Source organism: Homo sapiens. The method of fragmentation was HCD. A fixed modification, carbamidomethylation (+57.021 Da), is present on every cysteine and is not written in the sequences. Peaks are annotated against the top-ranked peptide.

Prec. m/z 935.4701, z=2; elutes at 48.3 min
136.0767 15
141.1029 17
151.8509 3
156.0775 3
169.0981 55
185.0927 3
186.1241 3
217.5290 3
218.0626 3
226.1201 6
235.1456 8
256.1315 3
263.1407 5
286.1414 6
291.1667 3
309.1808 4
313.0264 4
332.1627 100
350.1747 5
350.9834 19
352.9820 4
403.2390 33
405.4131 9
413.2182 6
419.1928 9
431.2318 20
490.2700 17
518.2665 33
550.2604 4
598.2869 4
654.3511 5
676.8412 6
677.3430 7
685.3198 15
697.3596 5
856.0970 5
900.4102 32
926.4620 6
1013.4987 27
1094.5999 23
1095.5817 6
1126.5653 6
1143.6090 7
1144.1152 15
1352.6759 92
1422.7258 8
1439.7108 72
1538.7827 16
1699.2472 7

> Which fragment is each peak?
291.17 = y3 | 598.29 = y6 | 685.32 = y7 | 900.41 = y9 | 1013.50 = y10 | 1352.68 = y13 | 676.84 = y13++ | 1439.71 = y14 | 1538.78 = y15 | 169.10 = b2 | 332.16 = b3 | 431.23 = b4 | 518.27 = b5 | 186.12 = y2-H2O | 413.22 = b4-H2O | 141.10 = a2 | 403.24 = a4 | 490.27 = a5 | 926.46 = parent-H2O++ | 185.09 = internal SP | 235.15 = internal YV-CO | 263.14 = internal YV | 350.17 = internal YVS | 136.08 = Imm-Y | 677.34 = y13++ 13C

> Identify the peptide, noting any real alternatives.
PAYVSPEILNTSGSYSGK [firm]

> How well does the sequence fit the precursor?
Calculated m/z: 935.4651; error: +5.4 ppm.